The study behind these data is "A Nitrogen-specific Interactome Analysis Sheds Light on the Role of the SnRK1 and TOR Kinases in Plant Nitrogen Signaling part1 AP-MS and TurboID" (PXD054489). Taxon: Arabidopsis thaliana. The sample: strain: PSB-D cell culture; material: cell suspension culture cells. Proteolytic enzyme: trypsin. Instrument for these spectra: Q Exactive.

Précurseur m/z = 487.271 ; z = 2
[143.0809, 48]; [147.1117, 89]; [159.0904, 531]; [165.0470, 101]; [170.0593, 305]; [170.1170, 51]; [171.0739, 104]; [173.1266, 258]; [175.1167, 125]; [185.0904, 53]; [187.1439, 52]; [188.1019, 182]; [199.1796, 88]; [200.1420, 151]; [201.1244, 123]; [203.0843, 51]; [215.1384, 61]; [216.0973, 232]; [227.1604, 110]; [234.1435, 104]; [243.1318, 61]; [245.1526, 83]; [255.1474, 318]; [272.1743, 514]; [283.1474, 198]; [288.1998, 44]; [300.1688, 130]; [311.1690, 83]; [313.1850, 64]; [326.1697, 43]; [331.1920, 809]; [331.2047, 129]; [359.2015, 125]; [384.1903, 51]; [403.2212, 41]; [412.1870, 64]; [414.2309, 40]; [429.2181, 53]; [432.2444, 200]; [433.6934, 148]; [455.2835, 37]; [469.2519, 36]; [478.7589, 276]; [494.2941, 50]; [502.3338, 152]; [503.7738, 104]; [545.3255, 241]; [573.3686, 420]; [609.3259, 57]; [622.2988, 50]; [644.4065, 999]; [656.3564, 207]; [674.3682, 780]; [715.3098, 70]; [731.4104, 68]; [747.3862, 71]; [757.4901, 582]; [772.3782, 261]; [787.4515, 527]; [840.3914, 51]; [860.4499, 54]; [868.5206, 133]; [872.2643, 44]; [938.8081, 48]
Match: WLELTPSK
Probability correct: 99%
Modifications: none
Formula: C46H72N10O13
Bonds covered: 7 of 7
Observed mass: 972.527 Da
Stretches of unproven order: none
Interpreted peaks: {"y(1)": 147.1117, "immonium W": 159.0904, "PS internal": 185.0904, "LT-28 internal": 187.1439, "LT internal": 215.1384, "y(2)": 234.1435, "LE internal": 243.1318, "a(2)": 272.1743, "b(2)": 300.1688, "y(3)-18": 313.1850, "y(3)": 331.1920, "y(4)-18": 414.2309, "y(4)": 432.2444, "prec-17^2+": 478.7589, "y(5)": 545.3255, "y(6)-18": 656.3564, "y(6)": 674.3682, "y(7)": 787.4515}